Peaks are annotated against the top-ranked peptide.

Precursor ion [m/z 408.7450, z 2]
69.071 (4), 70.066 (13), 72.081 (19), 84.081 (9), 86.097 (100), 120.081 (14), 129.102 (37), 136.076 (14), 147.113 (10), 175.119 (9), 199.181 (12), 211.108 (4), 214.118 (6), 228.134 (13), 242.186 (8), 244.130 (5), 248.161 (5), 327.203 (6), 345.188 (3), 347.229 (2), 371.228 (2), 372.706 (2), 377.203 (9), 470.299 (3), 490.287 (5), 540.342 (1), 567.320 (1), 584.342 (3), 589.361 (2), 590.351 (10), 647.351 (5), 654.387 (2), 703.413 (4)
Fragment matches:
  72.081 imm(V)
  84.081 imm(K-NH3)
  86.097 imm(L/I)
  129.102 y1-H2O
  147.113 y1
  211.108 b2-NH3
  214.118 internal-NV
  228.134 b2
  327.203 b3
  377.203 y3
  490.287 y4
  589.361 y5
Peptide candidates:
1. INVLTEK | 75%
2. LNVLTEK | 10%
3. INVLKET | 5%
Looks chimeric with: ILSGVVTK [z=2] - y2 248.161, y3 347.229, b4 371.228, b5 470.299, y6 590.351

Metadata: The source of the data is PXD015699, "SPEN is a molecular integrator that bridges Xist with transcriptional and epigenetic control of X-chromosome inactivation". The sample derives from Mus musculus. Recorded for this sample: material: nuclear extract; extract: GFP-trap immunoprecipitate. Digestion was done with trypsin. Instrument and fragmentation method: Q Exactive HF-X, HCD.